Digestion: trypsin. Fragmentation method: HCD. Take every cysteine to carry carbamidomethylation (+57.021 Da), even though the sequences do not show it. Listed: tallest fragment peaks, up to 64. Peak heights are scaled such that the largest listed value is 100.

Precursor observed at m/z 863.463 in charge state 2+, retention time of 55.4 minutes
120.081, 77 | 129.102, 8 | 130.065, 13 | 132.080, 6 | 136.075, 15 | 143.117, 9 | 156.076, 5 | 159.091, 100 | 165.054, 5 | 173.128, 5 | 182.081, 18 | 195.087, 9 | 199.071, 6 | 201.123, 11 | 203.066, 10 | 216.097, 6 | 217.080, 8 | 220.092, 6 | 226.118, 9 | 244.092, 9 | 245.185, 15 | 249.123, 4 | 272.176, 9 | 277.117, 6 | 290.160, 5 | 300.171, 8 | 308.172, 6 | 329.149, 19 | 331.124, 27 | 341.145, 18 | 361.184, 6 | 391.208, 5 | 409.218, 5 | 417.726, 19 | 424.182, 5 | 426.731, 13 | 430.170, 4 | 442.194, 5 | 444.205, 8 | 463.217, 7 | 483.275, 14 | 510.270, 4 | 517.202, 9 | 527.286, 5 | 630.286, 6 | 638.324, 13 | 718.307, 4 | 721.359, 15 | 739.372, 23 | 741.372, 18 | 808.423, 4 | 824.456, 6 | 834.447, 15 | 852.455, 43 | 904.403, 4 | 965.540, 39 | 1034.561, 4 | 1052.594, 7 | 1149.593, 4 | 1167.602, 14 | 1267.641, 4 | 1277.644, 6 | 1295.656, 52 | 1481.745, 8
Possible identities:
1. HGLTTGATLISDQWLL (very high, 99%)
Modifications: none; Matched intensity: 66%; Peptide ends: one end was not made by the enzyme; Order not fixed by the main ion series: H1-G2, G6-A7, S11-D12
Annotation:
159.09: imm W
173.13: int. IS-CO
195.09: b2
201.12: int. IS
203.07: int. SD
216.10: int. DQ-CO
244.09: int. DQ
245.19: y2
272.18: int. WL-CO
290.16: b3-H2O
300.17: int. WL
308.17: b3
331.12: int. SDQ
361.18: b8-H2O++
391.21: b4-H2O
409.22: b4
417.73: b9-H2O++
426.73: b9++
430.17: int. DQW
444.21: int. ISDQ
483.28: b10++
510.27: b5
517.20: int. SDQW
638.32: b7
721.36: b8-H2O
739.37: b8
741.37: b14++
824.46: a9
834.45: b9-H2O
852.46: b9
965.54: b10
1034.56: b11-H2O
1149.59: b12-H2O
1167.60: b12
1277.64: b13-H2O
1295.66: b13
1481.75: b14